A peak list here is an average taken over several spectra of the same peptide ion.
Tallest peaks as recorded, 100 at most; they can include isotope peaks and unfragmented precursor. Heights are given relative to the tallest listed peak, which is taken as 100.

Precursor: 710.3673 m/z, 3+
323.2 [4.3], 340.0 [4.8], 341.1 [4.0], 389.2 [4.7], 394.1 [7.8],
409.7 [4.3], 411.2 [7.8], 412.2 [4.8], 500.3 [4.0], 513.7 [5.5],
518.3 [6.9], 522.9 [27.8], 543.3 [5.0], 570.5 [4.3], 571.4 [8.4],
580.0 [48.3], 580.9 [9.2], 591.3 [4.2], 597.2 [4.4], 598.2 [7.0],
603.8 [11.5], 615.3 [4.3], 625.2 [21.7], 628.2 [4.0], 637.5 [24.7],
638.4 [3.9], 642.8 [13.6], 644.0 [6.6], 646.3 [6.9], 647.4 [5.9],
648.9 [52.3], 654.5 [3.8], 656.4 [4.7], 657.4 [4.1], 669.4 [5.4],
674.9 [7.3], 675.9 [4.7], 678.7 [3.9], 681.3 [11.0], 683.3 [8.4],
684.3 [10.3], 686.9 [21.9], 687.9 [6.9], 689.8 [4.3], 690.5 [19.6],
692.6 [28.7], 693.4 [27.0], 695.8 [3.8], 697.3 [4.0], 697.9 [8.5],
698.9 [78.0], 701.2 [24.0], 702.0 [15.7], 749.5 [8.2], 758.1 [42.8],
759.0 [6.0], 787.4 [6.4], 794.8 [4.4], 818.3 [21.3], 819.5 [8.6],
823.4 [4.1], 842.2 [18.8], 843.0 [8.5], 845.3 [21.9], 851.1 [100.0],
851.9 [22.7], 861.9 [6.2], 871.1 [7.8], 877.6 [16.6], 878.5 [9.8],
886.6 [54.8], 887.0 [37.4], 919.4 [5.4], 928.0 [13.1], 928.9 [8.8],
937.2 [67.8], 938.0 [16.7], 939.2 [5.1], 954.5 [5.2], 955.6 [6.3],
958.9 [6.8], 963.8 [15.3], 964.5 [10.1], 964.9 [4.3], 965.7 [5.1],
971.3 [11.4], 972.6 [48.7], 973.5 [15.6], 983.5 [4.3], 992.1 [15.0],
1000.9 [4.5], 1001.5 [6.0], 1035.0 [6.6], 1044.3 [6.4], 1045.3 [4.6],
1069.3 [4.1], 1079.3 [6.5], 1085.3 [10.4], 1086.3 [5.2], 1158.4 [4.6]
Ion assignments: y_3 (389.2), y_4 (518.3), y_5 (646.3), y_7 (818.3), y_9(2+) (522.9), y_10(2+) (580.0), y_11(2+) (637.5), y_13(2+) (758.1), y_14(2+) (851.1), y_15(2+) (886.6), y_16(2+) (937.2), y_16(3+) (625.2), y_17(2+) (972.6), y_17(3+) (648.9), y_18(3+) (686.9), b_6 (615.3), b_9 (971.3), b_10(2+) (543.3), b_18(2+) (992.1), y_15-H2O(2+) (877.6), b_5-H2O (411.2), b_13-H2O(2+) (697.9)
Assignment: ANATAWLKDNPETAKEIEK (confidence 99%)
Mods: none; Monoisotopic mass: 2128.0800 Da; Organism: Escherichia coli; Order not shown by the fragments: L7-K8, P11-E12, T13-A14, I17-E18

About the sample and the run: The sample was sourced from Escherichia coli. Frag. method: CID. Fragment m/z values are accurate only to about 0.5.